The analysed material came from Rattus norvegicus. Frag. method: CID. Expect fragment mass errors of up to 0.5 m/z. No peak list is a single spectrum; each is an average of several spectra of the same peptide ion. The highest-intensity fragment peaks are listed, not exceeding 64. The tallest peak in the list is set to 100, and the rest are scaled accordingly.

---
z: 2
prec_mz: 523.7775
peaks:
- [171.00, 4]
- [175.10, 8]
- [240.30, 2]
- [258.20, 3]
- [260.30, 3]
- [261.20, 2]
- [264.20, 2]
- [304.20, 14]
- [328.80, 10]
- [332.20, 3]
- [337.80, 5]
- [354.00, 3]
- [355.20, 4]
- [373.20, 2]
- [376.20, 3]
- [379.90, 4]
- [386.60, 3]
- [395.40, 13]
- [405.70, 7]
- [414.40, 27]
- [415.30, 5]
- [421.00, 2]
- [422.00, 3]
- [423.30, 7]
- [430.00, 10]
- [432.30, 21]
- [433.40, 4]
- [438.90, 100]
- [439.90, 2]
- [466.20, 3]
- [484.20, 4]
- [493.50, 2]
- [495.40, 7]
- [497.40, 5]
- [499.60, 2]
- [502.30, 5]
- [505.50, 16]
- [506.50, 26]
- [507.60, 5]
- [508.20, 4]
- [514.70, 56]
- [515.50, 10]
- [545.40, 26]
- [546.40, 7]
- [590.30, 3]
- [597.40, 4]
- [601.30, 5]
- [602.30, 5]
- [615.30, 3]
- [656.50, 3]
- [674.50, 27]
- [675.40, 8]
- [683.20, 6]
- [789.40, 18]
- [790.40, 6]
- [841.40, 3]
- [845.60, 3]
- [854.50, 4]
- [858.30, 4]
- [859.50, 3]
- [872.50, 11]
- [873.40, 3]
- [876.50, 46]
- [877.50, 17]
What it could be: {"GLSDELKER": 0.99}
Explained intensity: 69%; Bonds covered: 7 of 8; Species: Rattus norvegicus
Peak annotations: y(1) 175.10 | b(3) 258.20 | y(2) 304.20 | y(5)-18^2 328.80 | b(4)-18 355.20 | b(4) 373.20 | y(6)^2 395.40 | y(7)-18^2 430.00 | y(3) 432.30 | y(3)+i 433.40 | y(7)^2 438.90 | b(5)-18 484.20 | b(5) 502.30 | precursor-18^2 514.70 | y(4) 545.40 | y(4)+i 546.40 | b(6)-18 597.40 | b(6) 615.30 | y(5)-18 656.50 | y(5) 674.50 | y(5)+i 675.40 | y(6) 789.40 | y(6)+i 790.40 | b(8)-18 854.50 | b(8) 872.50 | b(8)+i 873.40 | y(7) 876.50 | y(7)+i 877.50